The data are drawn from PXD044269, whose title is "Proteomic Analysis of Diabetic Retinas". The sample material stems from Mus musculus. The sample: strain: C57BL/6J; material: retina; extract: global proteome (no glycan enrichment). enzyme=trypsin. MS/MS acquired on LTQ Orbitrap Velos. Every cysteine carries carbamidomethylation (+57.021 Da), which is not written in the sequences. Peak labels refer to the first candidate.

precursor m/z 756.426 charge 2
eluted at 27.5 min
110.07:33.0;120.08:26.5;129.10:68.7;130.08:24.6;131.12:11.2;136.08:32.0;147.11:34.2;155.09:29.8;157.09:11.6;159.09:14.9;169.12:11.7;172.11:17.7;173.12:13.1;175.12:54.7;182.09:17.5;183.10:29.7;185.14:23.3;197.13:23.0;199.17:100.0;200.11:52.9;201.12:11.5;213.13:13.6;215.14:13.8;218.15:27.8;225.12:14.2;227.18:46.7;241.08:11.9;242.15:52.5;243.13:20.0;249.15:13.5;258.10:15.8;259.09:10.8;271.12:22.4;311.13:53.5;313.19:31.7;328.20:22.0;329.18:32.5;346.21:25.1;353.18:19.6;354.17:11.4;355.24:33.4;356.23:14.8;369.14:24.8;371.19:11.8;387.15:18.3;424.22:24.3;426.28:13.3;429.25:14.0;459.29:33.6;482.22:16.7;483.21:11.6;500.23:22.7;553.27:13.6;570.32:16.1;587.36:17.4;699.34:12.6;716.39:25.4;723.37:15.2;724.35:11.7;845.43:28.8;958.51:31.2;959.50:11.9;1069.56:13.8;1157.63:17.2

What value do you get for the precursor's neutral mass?
Applying (m/z − 1.00728) × 2 yields 1510.837 Da.

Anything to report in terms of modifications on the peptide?
None.

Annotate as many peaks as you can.
201.12  y2-NH3
218.15  y2
227.18  b2
313.19  int. LQA
329.18  y3-NH3
346.21  y3
353.18  int. QLE-H2O
355.24  b3
371.19  int. QLE
387.15  int. EEQ
459.29  y4
500.23  int. QLEE
570.32  y5-NH3
587.36  y5
716.39  y6
845.43  y7
958.51  y8
1069.56  y9-NH3
1157.63  y10

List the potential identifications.
LLQAQLEEQLQAK
Confidence in the match: secure

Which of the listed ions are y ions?
y2, y3, y4, y5, y6, y7, y8 and y10.